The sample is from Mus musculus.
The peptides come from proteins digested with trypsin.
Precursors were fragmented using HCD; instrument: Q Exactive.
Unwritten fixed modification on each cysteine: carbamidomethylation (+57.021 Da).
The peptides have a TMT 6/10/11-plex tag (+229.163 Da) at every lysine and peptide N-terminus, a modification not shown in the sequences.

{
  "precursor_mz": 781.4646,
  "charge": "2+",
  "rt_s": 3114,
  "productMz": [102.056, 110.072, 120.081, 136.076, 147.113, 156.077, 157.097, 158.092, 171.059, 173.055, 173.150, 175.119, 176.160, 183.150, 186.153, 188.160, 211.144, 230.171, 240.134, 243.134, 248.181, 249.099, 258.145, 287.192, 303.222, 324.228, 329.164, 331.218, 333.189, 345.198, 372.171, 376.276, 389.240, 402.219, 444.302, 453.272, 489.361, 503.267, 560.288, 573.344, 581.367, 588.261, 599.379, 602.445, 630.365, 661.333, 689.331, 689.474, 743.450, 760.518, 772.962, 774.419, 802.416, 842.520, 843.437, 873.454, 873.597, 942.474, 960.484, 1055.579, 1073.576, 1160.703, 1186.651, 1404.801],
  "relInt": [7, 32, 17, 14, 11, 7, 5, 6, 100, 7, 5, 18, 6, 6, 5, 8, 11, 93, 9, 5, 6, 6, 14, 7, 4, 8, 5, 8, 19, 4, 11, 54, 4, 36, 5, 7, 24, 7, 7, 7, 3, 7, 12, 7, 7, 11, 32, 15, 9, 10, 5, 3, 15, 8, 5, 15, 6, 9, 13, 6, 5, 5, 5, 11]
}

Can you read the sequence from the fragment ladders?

The 2+ precursor at m/z 781.4646 corresponds to a neutral mass of 1560.915 Da.

y ions read from the C-terminal end; the starting point is water plus a proton (19.018):
y1 376.276: +357.258 = K(+229.16)
y2 489.361: +113.085 = L/I
y3 602.445: +113.084 = L/I
y4 689.474: +87.029 = S
y5 760.518: +71.044 = A
y6 873.597: +113.079 = L/I
y 1160.703: +287.106 = an unread stretch
From the last y ion up to MH+: 401.22 = perhaps D + G, after taking off the terminal +229.16 (order unknown)

Starting from a proton (1.007), the b series reads from the N-terminus:
b1 287.192: +286.185 = G with the terminal +229.16
b2 402.219: +115.027 = D
b3 503.267: +101.048 = T
b4 560.288: +57.021 = G
b5 689.331: +129.043 = E
b6 802.416: +113.085 = L/I
b7 873.454: +71.038 = A
b8 960.484: +87.030 = S
b9 1073.576: +113.092 = L/I
b10 1186.651: +113.075 = L/I
Beyond the last b ion, up to the whole peptide (MH+, less water): 357.26 = K(+229.16)

The peptide assignment is GDTGEIASLLK, for which the calculated mass is 1560.913 Da. The masses do not tell L from I, so that choice is not read from the ladders.

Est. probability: 99%
Peak annotations: {"y1": 376.28, "y2": 489.36, "y3": 602.45, "y4": 689.47, "y5": 760.52, "y6": 873.60, "y9": 1160.70, "b1": 287.19, "b2": 402.22, "b3": 503.27, "b4": 560.29, "b5": 689.33, "b6": 802.42, "b7": 873.45, "b8": 960.48, "b9": 1073.58, "b10": 1186.65, "b8-H2O": 942.47, "a5": 661.33, "a6": 774.42, "imm. E": 102.06, "whole tag": 230.17}
Probable second peptide in the scan: TIEGIVMAADSAR [z=2] - y1 175.12, y3 333.19, b2 444.30, b3 573.34, b4 630.37, b5 743.45, b6 842.52